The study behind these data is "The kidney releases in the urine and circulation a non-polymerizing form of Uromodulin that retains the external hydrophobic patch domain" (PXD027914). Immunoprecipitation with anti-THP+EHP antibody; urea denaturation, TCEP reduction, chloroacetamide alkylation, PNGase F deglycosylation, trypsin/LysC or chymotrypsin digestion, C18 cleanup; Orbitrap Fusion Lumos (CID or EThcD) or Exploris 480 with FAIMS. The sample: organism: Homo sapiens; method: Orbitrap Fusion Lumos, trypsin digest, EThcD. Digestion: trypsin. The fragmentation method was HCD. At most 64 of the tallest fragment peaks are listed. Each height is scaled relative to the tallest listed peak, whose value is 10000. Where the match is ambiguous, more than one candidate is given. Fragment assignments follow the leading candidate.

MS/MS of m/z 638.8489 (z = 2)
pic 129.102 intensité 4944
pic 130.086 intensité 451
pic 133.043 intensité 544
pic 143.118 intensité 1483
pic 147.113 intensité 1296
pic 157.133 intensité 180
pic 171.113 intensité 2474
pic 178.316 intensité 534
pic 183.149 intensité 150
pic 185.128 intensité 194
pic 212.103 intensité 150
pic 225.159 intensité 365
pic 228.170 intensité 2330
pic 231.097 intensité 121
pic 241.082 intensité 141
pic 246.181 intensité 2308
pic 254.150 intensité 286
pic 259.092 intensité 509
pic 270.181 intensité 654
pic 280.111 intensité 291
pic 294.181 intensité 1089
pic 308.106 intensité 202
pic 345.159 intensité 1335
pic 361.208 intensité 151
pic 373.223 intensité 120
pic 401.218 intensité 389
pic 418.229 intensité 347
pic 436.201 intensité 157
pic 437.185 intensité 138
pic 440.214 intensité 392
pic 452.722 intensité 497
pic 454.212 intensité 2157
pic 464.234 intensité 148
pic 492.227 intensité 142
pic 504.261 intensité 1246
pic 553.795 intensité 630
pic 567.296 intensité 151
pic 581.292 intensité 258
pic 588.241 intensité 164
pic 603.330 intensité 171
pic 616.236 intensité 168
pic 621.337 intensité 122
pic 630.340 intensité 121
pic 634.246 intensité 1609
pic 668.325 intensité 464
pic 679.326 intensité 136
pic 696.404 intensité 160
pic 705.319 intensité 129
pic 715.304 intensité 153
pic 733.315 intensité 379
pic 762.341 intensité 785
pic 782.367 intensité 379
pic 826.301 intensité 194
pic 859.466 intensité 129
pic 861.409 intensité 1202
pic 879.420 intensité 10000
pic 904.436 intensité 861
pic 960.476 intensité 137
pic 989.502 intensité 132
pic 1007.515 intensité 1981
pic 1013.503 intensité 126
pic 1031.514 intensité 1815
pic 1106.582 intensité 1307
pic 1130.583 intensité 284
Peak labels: 129.102 = y1-H2O; 130.086 = y1-NH3; 143.118 = a2; 147.113 = y1; 171.113 = b2; 212.103 = internal-PN; 228.170 = y2-H2O; 246.181 = y2; 270.181 = b3; 361.208 = y3; 418.229 = y4; 440.214 = y8^2+; 504.261 = y9^2+; 553.795 = y10^2+; 581.292 = y5; 603.330 = y11^2+; 630.340 = prec-NH3^2+; 634.246 = internal-PNSYGD; 668.325 = y6; 696.404 = b7; 782.367 = y7; 859.466 = b8; 861.409 = y8-H2O; 879.420 = y8; 989.502 = y9-H2O; 1007.515 = y9; 1013.503 = b10-H2O; 1031.514 = b10; 1106.582 = y10; 1130.583 = b11
Suggested sequence: AVVKPNSYGDVK
Est. probability: 99%
Modified residues: none; Elemental formula: C57H93N15O18; Calculated monoisotopic mass: 1275.6823 Da; Error: +0.7 ppm; Explained intensity: 75%; Bond coverage: 11 of 11; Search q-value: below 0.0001